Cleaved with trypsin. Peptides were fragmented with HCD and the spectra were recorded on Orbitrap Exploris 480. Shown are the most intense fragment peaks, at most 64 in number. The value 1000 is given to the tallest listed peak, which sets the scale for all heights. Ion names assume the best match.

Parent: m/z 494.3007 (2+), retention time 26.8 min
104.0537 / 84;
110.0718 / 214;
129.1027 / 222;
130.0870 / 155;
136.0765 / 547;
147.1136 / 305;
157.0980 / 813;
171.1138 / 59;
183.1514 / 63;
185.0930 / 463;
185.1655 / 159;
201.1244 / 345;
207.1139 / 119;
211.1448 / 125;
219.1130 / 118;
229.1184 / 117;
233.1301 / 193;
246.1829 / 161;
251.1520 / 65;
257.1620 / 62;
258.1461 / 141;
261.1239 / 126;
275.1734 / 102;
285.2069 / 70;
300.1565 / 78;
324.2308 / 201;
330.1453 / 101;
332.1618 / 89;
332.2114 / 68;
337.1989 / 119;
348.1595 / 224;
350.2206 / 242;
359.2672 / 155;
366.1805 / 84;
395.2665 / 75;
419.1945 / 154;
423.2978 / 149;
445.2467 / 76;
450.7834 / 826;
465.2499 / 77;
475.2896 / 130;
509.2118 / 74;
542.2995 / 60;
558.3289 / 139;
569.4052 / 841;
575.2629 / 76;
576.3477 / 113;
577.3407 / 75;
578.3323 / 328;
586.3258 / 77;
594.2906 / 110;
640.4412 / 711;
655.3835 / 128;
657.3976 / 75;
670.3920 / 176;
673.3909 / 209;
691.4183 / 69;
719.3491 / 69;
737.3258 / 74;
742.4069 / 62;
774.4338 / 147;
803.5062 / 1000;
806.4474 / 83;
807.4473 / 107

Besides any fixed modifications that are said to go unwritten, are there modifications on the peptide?
No, none.

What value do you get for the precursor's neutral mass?
986.587 Da, from (m/z − 1.00728) × 2.

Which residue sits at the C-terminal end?
Residue: lysine (K).

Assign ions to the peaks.
m/z 147.1136: y1
m/z 246.1829: y2
m/z 359.2672: y3
m/z 569.4052: y5
m/z 285.2069: y5 2+
m/z 640.4412: y6
m/z 803.5062: y7
m/z 450.7834: y8 2+
m/z 185.0930: b2
m/z 348.1595: b3
m/z 419.1945: b4
m/z 129.1027: y1-H2O
m/z 130.0870: y1-NH3
m/z 330.1453: b3-H2O
m/z 157.0980: a2
m/z 183.1514: int PL-CO
m/z 211.1448: int PL
m/z 233.1301: int PY-CO
m/z 261.1239: int PY
m/z 324.2308: int PLL
m/z 332.1618: int PYA
m/z 395.2665: int APLL
m/z 423.2978: int PLLV
m/z 445.2467: int YAPL
m/z 542.2995: int PYAPL
m/z 655.3835: int PYAPLL
m/z 136.0765: Imm-Y

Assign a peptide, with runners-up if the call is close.
#1 SPYAPLLVK (prob. 99%)
Probably mixed in: IVHIDIDPTSIQK/3 at m/z 493.62, with y2 275.1734, b3 350.2206, y4 475.2896, b5 578.3323, y6 673.3909, b6 691.4183, b7 806.4474